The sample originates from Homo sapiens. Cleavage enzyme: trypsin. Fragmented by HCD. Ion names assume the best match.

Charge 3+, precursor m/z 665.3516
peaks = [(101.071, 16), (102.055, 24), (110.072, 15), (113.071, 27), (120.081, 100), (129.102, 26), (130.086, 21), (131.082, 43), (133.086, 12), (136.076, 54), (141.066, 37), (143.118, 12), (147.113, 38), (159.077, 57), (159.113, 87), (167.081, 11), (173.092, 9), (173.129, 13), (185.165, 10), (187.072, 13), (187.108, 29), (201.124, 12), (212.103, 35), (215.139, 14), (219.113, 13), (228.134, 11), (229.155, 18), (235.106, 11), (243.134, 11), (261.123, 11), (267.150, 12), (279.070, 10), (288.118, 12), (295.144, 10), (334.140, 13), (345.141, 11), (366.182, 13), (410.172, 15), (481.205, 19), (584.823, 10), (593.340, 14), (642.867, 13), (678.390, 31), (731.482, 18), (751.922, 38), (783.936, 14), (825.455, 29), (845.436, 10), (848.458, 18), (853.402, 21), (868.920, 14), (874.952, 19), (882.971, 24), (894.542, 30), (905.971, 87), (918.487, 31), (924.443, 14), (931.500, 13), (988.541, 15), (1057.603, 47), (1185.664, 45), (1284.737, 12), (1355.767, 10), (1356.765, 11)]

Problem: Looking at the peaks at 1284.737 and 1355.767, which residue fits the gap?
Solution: The interval measures 71.030 and matches alanine (A), residue mass 71.037.

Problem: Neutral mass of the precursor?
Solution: With 1.00728 as the proton mass, (m/z − 1.00728) × 3 = 1993.033 Da.

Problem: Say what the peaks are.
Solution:
- 147.11: y1+
- 731.48: y6+
- 894.54: y7+
- 1057.60: y8+
- 1185.66: y9+
- 593.34: y9++
- 1284.74: y10+
- 642.87: y10++
- 1355.77: y11+
- 678.39: y11++
- 751.92: y12++
- 825.46: y13++
- 882.97: y14++
- 918.49: y15++
- 159.08: b2+
- 345.14: b4+
- 129.10: y1-H2O+
- 130.09: y1-NH3+
- 584.82: y9-NH3++
- 141.07: b2-H2O+
- 212.10: b3-H2O+
- 131.08: a2+
- 173.09: int TA
- 187.07: int AD
- 219.11: int FA
- 228.13: int VQ
- 267.15: int FF-CO
- 288.12: int TAD
- 295.14: int FF
- 334.14: int ADF
- 366.18: int FFA
- 410.17: int DFF
- 481.21: int ADFF
- 101.07: immonium Q
- 120.08: immonium F
- 136.08: immonium Y
- 1356.77: y11+ 13C

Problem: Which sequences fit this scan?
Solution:
1) GTADFFAVQYYTTRLIK, 99%

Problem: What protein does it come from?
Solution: Cytosolic beta-glucosidase (GBA3, Q9H227), residues 299 to 315.

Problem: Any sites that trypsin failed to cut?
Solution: Missed cleavages: 1; C-terminal to R14.